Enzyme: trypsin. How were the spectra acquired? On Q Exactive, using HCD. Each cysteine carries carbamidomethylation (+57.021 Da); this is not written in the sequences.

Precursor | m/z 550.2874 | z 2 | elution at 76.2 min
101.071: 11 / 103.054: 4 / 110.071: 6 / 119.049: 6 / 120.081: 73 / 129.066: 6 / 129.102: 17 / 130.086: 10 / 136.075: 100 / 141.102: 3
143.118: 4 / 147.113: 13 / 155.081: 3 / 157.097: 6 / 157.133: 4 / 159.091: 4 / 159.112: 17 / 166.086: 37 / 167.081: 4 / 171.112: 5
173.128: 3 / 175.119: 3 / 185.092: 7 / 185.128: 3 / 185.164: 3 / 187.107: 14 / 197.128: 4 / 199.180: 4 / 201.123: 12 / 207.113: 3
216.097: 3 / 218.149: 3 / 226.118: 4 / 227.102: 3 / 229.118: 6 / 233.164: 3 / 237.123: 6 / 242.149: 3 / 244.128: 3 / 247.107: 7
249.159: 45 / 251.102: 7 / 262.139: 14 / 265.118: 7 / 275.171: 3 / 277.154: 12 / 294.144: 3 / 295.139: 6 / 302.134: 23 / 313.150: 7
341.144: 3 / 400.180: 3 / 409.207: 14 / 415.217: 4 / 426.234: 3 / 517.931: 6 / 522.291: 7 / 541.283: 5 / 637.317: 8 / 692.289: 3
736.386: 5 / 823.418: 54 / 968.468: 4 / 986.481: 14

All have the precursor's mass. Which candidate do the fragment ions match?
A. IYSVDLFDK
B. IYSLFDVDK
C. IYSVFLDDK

Chosen: A (IYSVDLFDK). Ion types: b and y; matched: 9 for A, 6 for B and 7 for C.

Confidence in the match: 0.99
Ion assignments: 120.08 is immonium F | 129.10 is y1-H2O | 130.09 is y1-NH3 | 136.08 is immonium Y | 147.11 is y1 | 159.11 is internal SV-CO | 187.11 is internal SV | 201.12 is internal DL-CO | 229.12 is internal DL | 244.13 is y2-H2O | 249.16 is a2 | 251.10 is internal YS | 262.14 is y2 | 277.15 is b2 | 302.13 is internal SVD | 409.21 is y3 | 415.22 is internal SVDL | 522.29 is y4 | 541.28 is p-H2O^2 | 637.32 is y5 | 736.39 is y6 | 823.42 is y7 | 968.47 is y8-H2O | 986.48 is y8